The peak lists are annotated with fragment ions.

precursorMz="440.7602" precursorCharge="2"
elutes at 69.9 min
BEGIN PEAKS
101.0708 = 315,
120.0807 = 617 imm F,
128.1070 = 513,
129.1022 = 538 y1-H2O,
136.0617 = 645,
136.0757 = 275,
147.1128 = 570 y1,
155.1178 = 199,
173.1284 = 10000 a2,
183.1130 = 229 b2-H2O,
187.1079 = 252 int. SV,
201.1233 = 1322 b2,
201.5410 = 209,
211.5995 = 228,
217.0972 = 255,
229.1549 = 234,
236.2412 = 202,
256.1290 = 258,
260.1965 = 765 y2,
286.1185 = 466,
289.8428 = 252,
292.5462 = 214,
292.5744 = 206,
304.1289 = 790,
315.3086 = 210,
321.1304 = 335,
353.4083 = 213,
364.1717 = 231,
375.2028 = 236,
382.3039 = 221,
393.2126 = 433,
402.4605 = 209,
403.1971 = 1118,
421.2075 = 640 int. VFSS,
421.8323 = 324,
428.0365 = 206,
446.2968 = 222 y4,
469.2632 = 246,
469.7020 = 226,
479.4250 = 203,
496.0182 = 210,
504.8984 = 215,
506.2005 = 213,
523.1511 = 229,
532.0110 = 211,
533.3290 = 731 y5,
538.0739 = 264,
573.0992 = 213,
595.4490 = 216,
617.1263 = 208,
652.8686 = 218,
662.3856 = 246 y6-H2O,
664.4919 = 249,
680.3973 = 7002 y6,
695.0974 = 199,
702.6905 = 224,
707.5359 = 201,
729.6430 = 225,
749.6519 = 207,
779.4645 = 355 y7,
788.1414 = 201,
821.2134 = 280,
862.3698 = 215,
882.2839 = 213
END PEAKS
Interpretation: TVFSSVIK [confident, 99%]
Mods: none; Chemical formula: C41H69N9O12; Calculated monoisotopic mass: 879.5066 Da; Explained intensity: 63%; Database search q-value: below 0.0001; Order taken from the database: S5-V6

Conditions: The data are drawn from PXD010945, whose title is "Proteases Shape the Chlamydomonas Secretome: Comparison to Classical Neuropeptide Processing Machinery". The sample under study is from Chlamydomonas reinhardtii. Conditions of this sample: material: soluble secretome of mating gametes; extract: SDS-PAGE gel slice, tryptic digest. The proteins had been digested by trypsin. Measured on Orbitrap Fusion.